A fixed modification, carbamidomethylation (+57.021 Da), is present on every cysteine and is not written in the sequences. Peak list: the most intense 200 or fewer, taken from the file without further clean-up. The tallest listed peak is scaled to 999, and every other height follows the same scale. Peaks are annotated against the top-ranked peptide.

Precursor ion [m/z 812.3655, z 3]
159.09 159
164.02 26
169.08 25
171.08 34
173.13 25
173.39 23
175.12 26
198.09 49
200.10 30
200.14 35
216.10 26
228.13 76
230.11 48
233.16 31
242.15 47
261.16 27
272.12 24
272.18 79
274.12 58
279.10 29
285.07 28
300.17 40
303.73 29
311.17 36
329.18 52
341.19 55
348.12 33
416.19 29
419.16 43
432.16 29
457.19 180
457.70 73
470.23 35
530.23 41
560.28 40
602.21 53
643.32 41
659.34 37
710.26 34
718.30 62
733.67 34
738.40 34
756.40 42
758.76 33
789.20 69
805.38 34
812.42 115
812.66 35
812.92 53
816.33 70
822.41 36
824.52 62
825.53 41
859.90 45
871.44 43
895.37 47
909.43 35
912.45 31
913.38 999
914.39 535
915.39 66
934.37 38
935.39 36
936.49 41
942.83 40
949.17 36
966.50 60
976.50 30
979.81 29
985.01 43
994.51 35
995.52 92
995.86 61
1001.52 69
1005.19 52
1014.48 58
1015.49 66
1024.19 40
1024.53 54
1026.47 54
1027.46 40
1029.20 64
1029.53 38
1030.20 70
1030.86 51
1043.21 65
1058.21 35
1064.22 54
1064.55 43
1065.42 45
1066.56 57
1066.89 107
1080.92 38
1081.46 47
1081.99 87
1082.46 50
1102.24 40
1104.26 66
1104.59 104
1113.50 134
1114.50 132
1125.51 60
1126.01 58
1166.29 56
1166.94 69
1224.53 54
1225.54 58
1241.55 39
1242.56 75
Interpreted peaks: 159.09: Imm-W; 274.12: b2+; 311.17: int. IQS-H2O; 329.18: int. IQS; 341.19: y3+; 457.19: y8++; 457.70: y8++ isotope; 710.26: int. PGCEEH; 718.30: b6+; 816.33: y7+; 895.37: y8-H2O+; 913.38: y8+; 914.39: y8+ isotope; 915.39: y8+ 2nd isotope; 934.37: b8+; 1026.47: y9+; 1027.46: y9+ isotope; 1113.50: y10+; 1114.50: y10+ isotope; 1224.53: y11-NH3+; 1225.54: y11-NH3+ isotope; 1241.55: y11+
Peptide candidates: {"WSTDEVSEFIQSLPGCEEHGK": 0.99}
Modified residues: only the fixed ones | Formula: C105H155N27O38S | Calculated monoisotopic mass: 2434.0747 Da | Error: -0.0 ppm | Backbone bonds with an ion: 9 of 20 | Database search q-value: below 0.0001 | From protein: Lethal(3)malignant brain tumor-like protein 3 (L3MBTL3, Q96JM7)

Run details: The biological source of the sample is Homo sapiens. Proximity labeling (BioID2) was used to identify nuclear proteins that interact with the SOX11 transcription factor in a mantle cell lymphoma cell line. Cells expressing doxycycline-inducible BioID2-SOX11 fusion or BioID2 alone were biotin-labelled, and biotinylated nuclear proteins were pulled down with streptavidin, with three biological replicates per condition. Experimental condition: strain: JVM2; material: nuclear protein extract; genotype: BioID2 only (control); treatment: doxycycline 0.1 ug/mL and biotin 50 uM; time: 24 h; extract: streptavidin pull-down of biotinylated proteins. The proteins had been digested by trypsin. The peptide ions were fragmented by HCD; the mass spectrometer was Orbitrap Fusion Lumos.